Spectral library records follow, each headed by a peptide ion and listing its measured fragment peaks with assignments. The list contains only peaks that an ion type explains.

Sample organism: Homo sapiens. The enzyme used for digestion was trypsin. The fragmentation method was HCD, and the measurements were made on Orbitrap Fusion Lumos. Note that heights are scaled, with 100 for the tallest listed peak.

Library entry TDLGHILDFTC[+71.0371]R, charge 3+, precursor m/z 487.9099
175.119 (34) y1, 189.087 (34) a2, 195.087 (28) int. GH, 217.082 (39) b2, 223.155 (12) int. HI-CO,
251.150 (12) int. HI, 308.172 (51) int. LGH, 349.166 (16) y2, 421.255 (14) int. LGHI, 423.198 (23) int. DLGH,
450.214 (33) y3, 524.249 (23) b5, 538.273 (28) y8++, 566.784 (24) y9++, 597.283 (47) y4,
623.325 (27) y10++, 680.841 (34) y11++, 712.310 (70) y5, 825.395 (100) y6, 938.478 (69) y7
Posterior probability: 0.90

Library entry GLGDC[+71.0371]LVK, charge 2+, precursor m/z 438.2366
129.102 (4) y1-H2O, 130.086 (5) y1-NH3, 143.118 (100) a2, 147.113 (9) y1, 171.113 (13) b2,
200.139 (19) a3, 228.134 (5) b3, 246.182 (10) y2, 260.143 (2) int. C[+71.0371]L-CO, 288.138 (3) int. C[+71.0371]L,
347.103 (20) int. GDC[+71.0371], 359.266 (4) y3, 387.207 (3) int. C[+71.0371]LV, 460.187 (10) int. LGDC[+71.0371], 533.312 (13) y4,
648.338 (4) y5, 705.360 (68) y6
Posterior probability: 0.90